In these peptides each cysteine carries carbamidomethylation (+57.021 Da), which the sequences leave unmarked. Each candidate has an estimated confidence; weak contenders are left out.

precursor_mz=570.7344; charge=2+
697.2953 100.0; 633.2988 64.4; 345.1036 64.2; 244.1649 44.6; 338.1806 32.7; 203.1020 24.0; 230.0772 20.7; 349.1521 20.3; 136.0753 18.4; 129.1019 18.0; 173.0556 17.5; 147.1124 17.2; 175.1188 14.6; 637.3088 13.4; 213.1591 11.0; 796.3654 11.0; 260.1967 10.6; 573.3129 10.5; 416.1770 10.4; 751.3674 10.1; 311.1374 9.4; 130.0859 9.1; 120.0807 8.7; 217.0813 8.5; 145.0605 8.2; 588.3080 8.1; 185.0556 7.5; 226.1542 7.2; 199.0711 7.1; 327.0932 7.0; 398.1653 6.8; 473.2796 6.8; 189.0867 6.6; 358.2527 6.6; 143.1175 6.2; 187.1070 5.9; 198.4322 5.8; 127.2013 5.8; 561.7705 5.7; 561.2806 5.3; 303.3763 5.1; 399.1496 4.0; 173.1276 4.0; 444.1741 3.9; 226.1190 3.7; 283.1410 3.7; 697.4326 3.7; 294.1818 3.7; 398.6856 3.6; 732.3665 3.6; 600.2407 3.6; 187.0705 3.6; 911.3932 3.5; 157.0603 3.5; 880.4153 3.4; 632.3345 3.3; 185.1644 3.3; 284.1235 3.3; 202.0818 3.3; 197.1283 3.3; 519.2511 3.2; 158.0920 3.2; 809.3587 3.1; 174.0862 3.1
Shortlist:
1) DDGGVPM(+15.99)DYR (98%)
Monoisotopic mass: 1139.4553 Da
Error: -1.0 ppm
Intensity explained: 50%
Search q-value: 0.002
Precursor neutral mass: 1139.454 Da
Ions assigned: y1+ (175.1188) | y2+ (338.1806) | y4+ (600.2407) | y5+ (697.2953) | y5++ (349.1521) | y6+ (796.3654) | y6++ (398.6856) | b4+ (345.1036) | b5+ (444.1741) | y1-NH3+ (158.0920) | y5-CH4SO+ (633.2988) | y6-CH4SO+ (732.3665) | b4-H2O+ (327.0932) | a5+ (416.1770) | int DGG (230.0772) | Imm-Y (136.0753)

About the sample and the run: Digestion of the proteins employed trypsin. Precursor fragmentation: HCD.